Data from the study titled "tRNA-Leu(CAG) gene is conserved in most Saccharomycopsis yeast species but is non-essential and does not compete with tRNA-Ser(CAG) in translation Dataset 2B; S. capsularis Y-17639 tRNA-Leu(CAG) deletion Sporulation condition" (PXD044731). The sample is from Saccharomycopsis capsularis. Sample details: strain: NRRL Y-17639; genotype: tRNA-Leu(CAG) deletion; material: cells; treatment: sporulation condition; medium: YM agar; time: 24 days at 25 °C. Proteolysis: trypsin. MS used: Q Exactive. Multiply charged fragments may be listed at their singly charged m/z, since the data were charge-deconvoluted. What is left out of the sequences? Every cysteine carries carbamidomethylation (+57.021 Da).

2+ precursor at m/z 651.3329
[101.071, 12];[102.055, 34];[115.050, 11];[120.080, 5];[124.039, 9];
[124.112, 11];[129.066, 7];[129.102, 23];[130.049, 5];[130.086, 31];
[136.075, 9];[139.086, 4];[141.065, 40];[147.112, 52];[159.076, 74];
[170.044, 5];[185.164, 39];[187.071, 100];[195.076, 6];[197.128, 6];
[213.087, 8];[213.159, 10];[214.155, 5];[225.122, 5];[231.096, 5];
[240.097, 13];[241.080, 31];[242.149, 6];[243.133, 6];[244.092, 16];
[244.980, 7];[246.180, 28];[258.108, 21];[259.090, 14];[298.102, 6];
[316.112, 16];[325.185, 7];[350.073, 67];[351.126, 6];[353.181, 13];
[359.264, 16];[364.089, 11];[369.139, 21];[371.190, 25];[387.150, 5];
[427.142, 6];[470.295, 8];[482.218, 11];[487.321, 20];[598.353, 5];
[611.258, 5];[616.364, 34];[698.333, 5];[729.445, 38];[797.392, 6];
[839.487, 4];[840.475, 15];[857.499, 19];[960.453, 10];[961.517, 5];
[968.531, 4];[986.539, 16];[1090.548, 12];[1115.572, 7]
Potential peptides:
- GEEEQLEQIVK 99%
Modified residues: none | Mass error: +0.1 ppm | Source protein: CCT-theta (DASC09_011280, A0AAV5QGB9)
Peak annotations:
mz,ion
147.112,y1
246.180,y2
359.264,y3
487.321,y4
616.364,y5
729.445,y6
857.499,y7
986.539,y8
1115.572,y9
187.071,b2
316.112,b3
129.102,y1-H2O
130.086,y1-NH3
470.295,y4-NH3
598.353,y5-H2O
839.487,y7-H2O
840.475,y7-NH3
968.531,y8-H2O
298.102,b3-H2O
427.142,b4-H2O
159.076,a2
185.164,int(IV-CO)
213.159,int(IV)
214.155,int(QL-CO)
225.122,int(LE-H2O)
231.096,int(EE-CO)
240.097,int(EQ-H2O)
241.080,int(EE-H2O)
242.149,int(QL)
243.133,int(LE)
258.108,int(EQ)
259.090,int(EE)
353.181,int(EQL-H2O)
369.139,int(EEQ-H2O)
371.190,int(EQL)
387.150,int(EEQ)
101.071,imm Q
102.055,imm E